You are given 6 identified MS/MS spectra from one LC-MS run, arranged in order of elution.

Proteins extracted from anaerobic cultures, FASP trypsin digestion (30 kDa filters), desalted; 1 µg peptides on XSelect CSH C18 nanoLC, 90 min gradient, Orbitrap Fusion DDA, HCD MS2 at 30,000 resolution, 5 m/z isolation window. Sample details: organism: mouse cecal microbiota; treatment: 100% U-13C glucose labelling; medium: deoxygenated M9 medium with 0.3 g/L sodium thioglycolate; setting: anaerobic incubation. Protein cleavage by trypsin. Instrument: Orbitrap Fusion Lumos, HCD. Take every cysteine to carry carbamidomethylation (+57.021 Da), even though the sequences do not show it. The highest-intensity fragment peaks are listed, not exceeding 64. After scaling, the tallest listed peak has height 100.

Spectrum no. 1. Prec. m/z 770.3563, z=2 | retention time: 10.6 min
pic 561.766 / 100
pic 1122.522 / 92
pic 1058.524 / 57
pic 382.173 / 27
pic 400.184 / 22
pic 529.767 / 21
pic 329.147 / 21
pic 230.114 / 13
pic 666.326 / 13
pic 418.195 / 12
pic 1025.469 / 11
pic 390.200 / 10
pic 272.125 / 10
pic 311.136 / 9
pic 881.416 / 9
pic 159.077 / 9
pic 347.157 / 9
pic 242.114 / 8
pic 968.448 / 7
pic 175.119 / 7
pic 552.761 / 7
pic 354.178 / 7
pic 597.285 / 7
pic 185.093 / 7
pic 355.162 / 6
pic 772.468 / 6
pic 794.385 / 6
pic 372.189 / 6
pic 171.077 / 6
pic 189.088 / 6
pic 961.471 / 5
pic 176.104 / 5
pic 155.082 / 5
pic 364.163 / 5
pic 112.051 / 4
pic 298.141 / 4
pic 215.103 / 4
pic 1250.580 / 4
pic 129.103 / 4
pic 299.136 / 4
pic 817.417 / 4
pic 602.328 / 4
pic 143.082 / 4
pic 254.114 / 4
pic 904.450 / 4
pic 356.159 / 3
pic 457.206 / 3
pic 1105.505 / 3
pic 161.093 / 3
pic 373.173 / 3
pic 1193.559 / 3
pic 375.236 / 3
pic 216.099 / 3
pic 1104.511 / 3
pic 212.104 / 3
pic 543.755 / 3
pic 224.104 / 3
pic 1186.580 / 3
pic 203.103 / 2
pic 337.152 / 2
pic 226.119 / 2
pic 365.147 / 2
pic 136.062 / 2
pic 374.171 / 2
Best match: STTGAPGSSQGSM(+15.99)SIR
Estimated confidence: 99%
Monoisotopic mass: 1538.6995 Da | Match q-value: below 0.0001 | Stretches of unproven order: S1-T2, G11-M13, S14-I15
Peaks accounted for:
m/z 155.082: internal PG
m/z 159.077: internal TG
m/z 161.093: a2
m/z 171.077: b2-H2O
m/z 175.119: y1
m/z 185.093: internal TT-H2O
m/z 189.088: b2
m/z 203.103: internal TT
m/z 212.104: internal TGA-H2O
m/z 216.099: internal SQ
m/z 224.104: internal PGS-H2O
m/z 226.119: internal GAP
m/z 230.114: internal TGA
m/z 242.114: internal PGS
m/z 272.125: b3-H2O
m/z 329.147: b4-H2O
m/z 347.157: b4
m/z 375.236: y3
m/z 390.200: a5
m/z 400.184: b5-H2O
m/z 418.195: b5
m/z 457.206: internal PGSSQ
m/z 529.767: y11-CH4SO 2+
m/z 552.761: y11-H2O 2+
m/z 561.766: y11 2+
m/z 597.285: y12 2+
m/z 602.328: y6-CH4SO
m/z 666.326: y6
m/z 794.385: y7
m/z 817.417: y8-CH4SO
m/z 881.416: y8
m/z 904.450: y9-CH4SO
m/z 961.471: y10-CH4SO
m/z 968.448: y9
m/z 1025.469: y10
m/z 1058.524: y11-CH4SO
m/z 1104.511: y11-H2O
m/z 1105.505: y11-NH3
m/z 1122.522: y11
m/z 1186.580: y13-CH4SO
m/z 1193.559: y12
m/z 1250.580: y13

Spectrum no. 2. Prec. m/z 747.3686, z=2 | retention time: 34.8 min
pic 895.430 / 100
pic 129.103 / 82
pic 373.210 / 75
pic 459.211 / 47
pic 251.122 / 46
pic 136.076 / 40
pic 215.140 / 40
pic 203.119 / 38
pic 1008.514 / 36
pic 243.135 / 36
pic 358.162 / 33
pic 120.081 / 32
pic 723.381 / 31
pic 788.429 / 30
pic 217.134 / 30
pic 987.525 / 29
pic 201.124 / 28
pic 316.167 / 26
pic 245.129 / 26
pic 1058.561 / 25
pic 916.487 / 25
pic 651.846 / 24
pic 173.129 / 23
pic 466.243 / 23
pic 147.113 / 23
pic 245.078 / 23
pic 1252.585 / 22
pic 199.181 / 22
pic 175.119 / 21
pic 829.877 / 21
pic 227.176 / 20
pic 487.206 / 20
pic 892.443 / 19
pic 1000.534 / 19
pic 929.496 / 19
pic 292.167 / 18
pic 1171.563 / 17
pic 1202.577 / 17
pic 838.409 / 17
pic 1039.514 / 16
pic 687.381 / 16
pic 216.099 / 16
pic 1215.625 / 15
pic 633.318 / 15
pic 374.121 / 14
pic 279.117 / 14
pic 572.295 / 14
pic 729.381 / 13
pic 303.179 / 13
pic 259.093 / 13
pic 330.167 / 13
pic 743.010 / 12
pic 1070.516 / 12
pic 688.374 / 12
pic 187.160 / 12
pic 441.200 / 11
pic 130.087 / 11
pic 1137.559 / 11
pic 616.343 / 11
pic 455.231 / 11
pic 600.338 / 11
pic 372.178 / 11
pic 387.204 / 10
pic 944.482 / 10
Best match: YKYFGPEGELYK
Estimated confidence: 90%
Monoisotopic mass: 1492.7238 Da | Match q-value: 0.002 | Stretches of unproven order: Y1-K2, G5-Y11
Peaks accounted for:
m/z 120.081: Imm-F
m/z 129.103: y1-H2O
m/z 130.087: y1-NH3
m/z 136.076: Imm-Y
m/z 147.113: y1
m/z 292.167: b2
m/z 455.231: b3
m/z 892.443: y8
m/z 1039.514: y9
m/z 1202.577: y10

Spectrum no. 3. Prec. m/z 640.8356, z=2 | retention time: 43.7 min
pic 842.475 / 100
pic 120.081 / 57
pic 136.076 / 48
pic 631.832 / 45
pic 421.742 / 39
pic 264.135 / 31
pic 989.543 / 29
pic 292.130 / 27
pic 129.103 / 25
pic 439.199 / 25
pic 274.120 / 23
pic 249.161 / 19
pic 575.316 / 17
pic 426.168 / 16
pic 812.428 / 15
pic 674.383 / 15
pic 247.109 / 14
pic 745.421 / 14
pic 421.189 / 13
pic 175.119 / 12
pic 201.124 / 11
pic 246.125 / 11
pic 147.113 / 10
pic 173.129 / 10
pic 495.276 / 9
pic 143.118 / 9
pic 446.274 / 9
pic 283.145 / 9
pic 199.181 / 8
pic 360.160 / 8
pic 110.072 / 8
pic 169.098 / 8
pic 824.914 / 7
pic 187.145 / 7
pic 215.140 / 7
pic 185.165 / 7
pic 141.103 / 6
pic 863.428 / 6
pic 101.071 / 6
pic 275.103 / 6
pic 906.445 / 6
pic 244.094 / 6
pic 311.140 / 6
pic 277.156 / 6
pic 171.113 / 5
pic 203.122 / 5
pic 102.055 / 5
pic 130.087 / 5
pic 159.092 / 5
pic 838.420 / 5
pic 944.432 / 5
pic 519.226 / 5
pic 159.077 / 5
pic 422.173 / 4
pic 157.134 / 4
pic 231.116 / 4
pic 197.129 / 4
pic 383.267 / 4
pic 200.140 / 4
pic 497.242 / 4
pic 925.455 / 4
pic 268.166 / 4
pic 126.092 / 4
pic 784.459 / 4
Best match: QYFPAVETGLR
Estimated confidence: 99%
Monoisotopic mass: 1279.6561 Da | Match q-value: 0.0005 | Stretches of unproven order: Q1-Y2, T8-L10
Peaks accounted for:
m/z 101.071: a1
m/z 102.055: Imm-E
m/z 120.081: Imm-F
m/z 136.076: Imm-Y
m/z 141.103: internal PA-CO
m/z 143.118: internal AV-CO
m/z 159.077: internal TG
m/z 169.098: internal PA
m/z 171.113: internal AV
m/z 175.119: y1
m/z 264.135: a2
m/z 268.166: internal PAV
m/z 274.120: b2-H2O
m/z 275.103: b2-NH3
m/z 283.145: internal YF-CO
m/z 292.130: b2
m/z 311.140: internal YF
m/z 421.189: b3-H2O
m/z 421.742: y8 2+
m/z 422.173: b3-NH3
m/z 439.199: b3
m/z 446.274: y4
m/z 495.276: y9 2+
m/z 519.226: b4-NH3
m/z 575.316: y5
m/z 631.832: p-H2O 2+
m/z 674.383: y6
m/z 745.421: y7
m/z 842.475: y8
m/z 989.543: y9

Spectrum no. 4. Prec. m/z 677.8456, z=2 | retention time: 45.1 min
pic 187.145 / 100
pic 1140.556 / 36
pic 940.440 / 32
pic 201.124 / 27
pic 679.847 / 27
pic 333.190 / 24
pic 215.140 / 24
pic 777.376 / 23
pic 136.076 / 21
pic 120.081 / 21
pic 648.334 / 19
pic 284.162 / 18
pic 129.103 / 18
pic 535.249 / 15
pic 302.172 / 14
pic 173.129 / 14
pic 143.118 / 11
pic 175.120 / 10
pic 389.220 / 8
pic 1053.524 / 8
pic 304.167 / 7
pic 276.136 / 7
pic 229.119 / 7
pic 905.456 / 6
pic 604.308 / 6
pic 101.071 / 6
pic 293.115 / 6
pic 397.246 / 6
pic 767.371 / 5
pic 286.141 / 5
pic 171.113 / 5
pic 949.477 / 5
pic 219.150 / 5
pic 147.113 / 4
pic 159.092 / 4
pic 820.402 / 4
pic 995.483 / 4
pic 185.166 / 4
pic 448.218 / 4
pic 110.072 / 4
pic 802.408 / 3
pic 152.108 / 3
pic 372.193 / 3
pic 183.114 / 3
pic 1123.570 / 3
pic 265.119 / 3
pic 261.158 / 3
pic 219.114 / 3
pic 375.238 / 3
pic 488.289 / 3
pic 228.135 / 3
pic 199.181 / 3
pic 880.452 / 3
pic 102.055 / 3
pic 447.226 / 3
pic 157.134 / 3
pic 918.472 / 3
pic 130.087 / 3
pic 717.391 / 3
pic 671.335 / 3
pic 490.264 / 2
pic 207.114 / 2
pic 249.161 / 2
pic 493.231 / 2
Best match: TISLYEISDGTR
Estimated confidence: 99%
Monoisotopic mass: 1353.6776 Da | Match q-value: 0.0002 | Stretches of unproven order: T1-I2, G10-T11
Peaks accounted for:
m/z 102.055: Imm-E
m/z 136.076: Imm-Y
m/z 173.129: internal IS-CO
m/z 175.120: y1
m/z 183.114: internal IS-H2O
m/z 187.145: a2
m/z 201.124: internal IS
m/z 215.140: b2
m/z 265.119: internal YE-CO
m/z 284.162: b3-H2O
m/z 293.115: internal YE
m/z 302.172: b3
m/z 333.190: y3
m/z 397.246: b4-H2O
m/z 448.218: y4
m/z 493.231: internal SLYE
m/z 535.249: y5
m/z 648.334: y6
m/z 777.376: y7
m/z 940.440: y8
m/z 1053.524: y9
m/z 1140.556: y10

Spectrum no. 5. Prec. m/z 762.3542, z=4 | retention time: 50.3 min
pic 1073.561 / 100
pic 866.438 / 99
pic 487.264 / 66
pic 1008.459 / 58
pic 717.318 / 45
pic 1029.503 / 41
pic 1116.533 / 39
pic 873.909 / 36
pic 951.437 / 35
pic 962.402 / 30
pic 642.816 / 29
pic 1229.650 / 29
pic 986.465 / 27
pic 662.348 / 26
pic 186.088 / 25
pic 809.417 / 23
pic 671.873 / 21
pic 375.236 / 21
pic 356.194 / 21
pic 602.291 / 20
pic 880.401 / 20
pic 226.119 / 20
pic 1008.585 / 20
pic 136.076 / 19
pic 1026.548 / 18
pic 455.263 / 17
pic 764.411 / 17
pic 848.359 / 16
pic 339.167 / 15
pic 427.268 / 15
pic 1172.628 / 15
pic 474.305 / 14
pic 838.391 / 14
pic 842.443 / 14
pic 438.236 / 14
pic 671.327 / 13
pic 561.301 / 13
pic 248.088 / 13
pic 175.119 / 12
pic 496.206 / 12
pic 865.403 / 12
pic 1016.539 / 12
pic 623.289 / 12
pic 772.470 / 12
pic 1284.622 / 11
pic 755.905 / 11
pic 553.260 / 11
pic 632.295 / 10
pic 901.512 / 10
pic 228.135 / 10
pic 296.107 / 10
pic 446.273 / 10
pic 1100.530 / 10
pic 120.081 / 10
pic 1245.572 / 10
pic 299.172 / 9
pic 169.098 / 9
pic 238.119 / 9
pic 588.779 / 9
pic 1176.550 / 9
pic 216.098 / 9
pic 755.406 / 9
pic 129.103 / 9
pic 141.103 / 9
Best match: TNSYHKDVLNSWTEAPAGLNMDDPSQR
Estimated confidence: 90%
Monoisotopic mass: 3045.3887 Da | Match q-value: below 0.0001 | Stretches of unproven order: T1-N2, S3-E14, P16-G18, P24-Q26
Peaks accounted for:
m/z 136.076: Imm-Y
m/z 175.119: y1
m/z 216.098: b2
m/z 226.119: internal PAG
m/z 356.194: internal AGLN
m/z 487.264: y4
m/z 602.291: y5
m/z 717.318: y6
m/z 838.391: b14 2+
m/z 848.359: y7
m/z 865.403: b15-NH3 2+
m/z 873.909: b15 2+
m/z 962.402: y8
m/z 986.465: b18 2+

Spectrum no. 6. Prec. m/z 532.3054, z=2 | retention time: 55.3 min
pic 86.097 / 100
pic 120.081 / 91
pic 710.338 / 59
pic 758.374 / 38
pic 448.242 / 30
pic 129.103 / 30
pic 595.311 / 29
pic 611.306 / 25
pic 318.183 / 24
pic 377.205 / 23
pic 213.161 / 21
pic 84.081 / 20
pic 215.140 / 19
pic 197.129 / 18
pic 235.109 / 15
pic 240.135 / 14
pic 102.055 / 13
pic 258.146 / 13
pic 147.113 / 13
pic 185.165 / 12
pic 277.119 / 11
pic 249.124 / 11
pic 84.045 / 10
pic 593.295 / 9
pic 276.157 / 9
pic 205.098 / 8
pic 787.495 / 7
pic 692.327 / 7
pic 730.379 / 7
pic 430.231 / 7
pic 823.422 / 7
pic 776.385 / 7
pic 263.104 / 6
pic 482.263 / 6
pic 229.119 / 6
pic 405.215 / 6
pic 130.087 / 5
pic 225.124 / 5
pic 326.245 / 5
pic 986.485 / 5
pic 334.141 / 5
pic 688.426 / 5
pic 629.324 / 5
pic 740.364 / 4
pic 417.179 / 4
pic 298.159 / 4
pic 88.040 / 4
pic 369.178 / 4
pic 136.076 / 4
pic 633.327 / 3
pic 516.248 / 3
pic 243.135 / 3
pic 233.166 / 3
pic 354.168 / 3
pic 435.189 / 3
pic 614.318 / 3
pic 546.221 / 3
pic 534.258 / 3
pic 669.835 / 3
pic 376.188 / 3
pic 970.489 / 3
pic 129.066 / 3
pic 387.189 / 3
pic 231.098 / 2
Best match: FEVVEILSK
Estimated confidence: 90%
Monoisotopic mass: 1062.5961 Da | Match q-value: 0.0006 | Stretches of unproven order: F1-E2, V4-S8
Peaks accounted for:
m/z 84.045: Imm-E-H2O
m/z 84.081: Imm-K-NH3
m/z 86.097: Imm-L/I
m/z 102.055: Imm-E
m/z 120.081: Imm-F
m/z 129.103: y1-H2O
m/z 130.087: y1-NH3
m/z 147.113: y1
m/z 249.124: a2
m/z 277.119: b2
m/z 376.188: b3
m/z 688.426: y6
m/z 787.495: y7